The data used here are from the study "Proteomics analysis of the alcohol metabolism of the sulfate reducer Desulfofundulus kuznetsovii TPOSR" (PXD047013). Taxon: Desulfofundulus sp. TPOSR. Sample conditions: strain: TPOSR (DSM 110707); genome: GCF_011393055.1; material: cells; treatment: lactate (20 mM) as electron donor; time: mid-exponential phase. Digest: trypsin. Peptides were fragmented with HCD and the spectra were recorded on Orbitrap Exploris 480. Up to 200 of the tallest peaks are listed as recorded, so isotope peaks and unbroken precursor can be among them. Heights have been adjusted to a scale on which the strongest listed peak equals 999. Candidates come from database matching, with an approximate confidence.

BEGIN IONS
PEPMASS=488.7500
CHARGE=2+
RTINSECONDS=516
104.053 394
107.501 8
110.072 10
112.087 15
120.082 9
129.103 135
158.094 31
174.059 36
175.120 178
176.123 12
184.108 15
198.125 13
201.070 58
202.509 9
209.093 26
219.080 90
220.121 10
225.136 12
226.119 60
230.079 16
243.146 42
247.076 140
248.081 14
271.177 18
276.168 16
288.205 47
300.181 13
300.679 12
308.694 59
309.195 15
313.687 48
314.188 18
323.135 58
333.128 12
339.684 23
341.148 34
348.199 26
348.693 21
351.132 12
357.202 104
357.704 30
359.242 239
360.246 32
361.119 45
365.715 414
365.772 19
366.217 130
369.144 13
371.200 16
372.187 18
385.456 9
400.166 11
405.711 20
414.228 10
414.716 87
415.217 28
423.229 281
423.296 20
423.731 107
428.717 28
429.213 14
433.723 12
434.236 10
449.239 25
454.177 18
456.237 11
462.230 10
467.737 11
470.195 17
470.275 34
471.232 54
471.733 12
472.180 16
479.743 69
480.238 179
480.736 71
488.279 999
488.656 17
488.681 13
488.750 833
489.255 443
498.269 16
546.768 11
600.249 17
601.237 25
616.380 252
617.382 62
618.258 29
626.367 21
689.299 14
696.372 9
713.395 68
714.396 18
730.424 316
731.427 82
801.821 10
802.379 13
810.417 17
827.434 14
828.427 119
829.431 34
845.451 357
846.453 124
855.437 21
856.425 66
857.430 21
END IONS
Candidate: MDNKEALR 0.99
Calculated monoisotopic mass: 975.4808 Da | Cleavages seen: 6 of 7 | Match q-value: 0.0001 | From protein: L-seryl-tRNA(Sec) selenium transferase (selA, A0A1M6J5Z7) | Neutral mass: 975.485 Da
Annotated peaks:
imm M	104.053
imm R-NH3	112.087
y1-NH3+	158.094
y1+	175.120
y1+ isotope	176.123
a2+	219.080
int DN	230.079
int NK	243.146
b2+	247.076
b2+ isotope	248.081
y2-NH3+	271.177
y2+	288.205
y5-NH3++	300.181
y5++	308.694
y5++ isotope	309.195
a3+	333.128
y6-NH3++	357.202
y6-NH3++ isotope	357.704
y3+	359.242
y3+ isotope	360.246
b3+	361.119
y6++	365.715
y6++ isotope	366.217
int NKE	372.187
y7-H2O++	414.228
y7-NH3++	414.716
y7-NH3++ isotope	415.217
y7++	423.229
y7++ isotope	423.731
y4-H2O+	470.275
precursor-H2O++	479.743
precursor-NH3++	480.238
precursor-NH3++ isotope	480.736
precursor++	488.750
precursor++ isotope	489.255
b5-H2O+	600.249
b5-NH3+	601.237
y5+	616.380
y5+ isotope	617.382
b5+	618.258
b6+	689.299
y6-NH3+	713.395
y6-NH3+ isotope	714.396
y6+	730.424
y6+ isotope	731.427
b7+	802.379
y7-H2O+	827.434
y7-NH3+	828.427
y7-NH3+ isotope	829.431
y7+	845.451
y7+ isotope	846.453